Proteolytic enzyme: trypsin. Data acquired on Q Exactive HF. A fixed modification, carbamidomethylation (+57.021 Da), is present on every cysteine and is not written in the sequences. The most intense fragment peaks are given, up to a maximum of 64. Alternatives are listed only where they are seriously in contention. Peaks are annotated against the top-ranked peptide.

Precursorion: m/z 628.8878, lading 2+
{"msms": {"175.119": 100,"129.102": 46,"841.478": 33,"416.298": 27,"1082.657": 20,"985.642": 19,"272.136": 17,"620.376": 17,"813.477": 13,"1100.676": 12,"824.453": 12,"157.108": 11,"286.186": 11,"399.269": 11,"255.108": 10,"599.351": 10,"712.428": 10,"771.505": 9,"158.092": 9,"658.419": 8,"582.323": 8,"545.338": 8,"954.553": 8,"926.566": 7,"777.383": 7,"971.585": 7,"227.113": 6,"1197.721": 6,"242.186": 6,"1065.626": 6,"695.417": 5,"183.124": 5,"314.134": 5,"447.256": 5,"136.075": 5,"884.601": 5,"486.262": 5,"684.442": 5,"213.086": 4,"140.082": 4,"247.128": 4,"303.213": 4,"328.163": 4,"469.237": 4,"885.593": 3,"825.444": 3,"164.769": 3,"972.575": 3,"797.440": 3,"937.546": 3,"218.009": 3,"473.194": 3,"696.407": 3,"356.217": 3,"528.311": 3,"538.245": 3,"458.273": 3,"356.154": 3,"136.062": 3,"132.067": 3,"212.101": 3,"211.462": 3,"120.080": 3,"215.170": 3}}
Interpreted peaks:
175.119 y1
303.213 y2
416.298 y3
545.338 y4
658.419 y5
771.505 y6
884.601 y7
985.642 y8
1100.676 y9
272.136 b2
486.262 b4
599.351 b5
712.428 b6
841.478 b7
954.553 b8
1082.657 b9
157.108 y1-H2O
158.092 y1-NH3
286.186 y2-NH3
399.269 y3-NH3
528.311 y4-NH3
255.108 b2-NH3
356.154 b3-NH3
469.237 b4-NH3
582.323 b5-NH3
695.417 b6-NH3
824.453 b7-NH3
937.546 b8-NH3
1065.626 b9-NH3
458.273 a4
684.442 a6
813.477 a7
926.566 a8
620.376 precursor-NH3²⁺
242.186 internal LK
356.217 internal LLE
Match: RDTLLLELKR (prob. 0.99)
Elemental formula: C55H101N17O16
Error: -0.1 ppm
Share of listed intensity explained: 74%
Cleavages seen: 9 of 9
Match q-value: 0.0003
Neutral mass: 1255.761 Da
Residues the ladder does not order: none